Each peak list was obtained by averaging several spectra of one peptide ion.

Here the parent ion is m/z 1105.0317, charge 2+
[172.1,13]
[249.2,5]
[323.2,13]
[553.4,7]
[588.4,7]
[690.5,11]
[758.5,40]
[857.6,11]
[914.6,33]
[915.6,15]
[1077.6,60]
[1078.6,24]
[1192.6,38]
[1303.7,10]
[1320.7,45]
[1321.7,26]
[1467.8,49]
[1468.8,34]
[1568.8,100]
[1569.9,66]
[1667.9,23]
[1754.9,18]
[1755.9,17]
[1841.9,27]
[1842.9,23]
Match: GNPVSSVTFQDYGVSVAYYR [0.99]
Formula: C100H145N25O32; Calculated mass: 2208.0487 Da; Bond coverage: 12 of 19; Residues the ladder does not order: G1-N2, P3-V4, S15-R20
Matched peaks: 1568.8 = y(13), 1569.9 = y(13)+i, 1077.6 = y(9), 1467.8 = y(12), 1320.7 = y(11), 758.5 = y(6), 1192.6 = y(10), 1468.8 = y(12)+i, 914.6 = y(8), 1841.9 = y(16), 1321.7 = y(11)+i, 1078.6 = y(9)+i, 1842.9 = y(16)+i, 1667.9 = y(14), 1754.9 = y(15), 1755.9 = y(15)+i, 915.6 = y(8)+i, 172.1 = b(2), 857.6 = y(7), 1303.7 = y(11)-17

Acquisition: The sample was obtained from Zea mays. The experiment used HCD for fragmentation. Fragment m/z values are accurate only to about 0.5.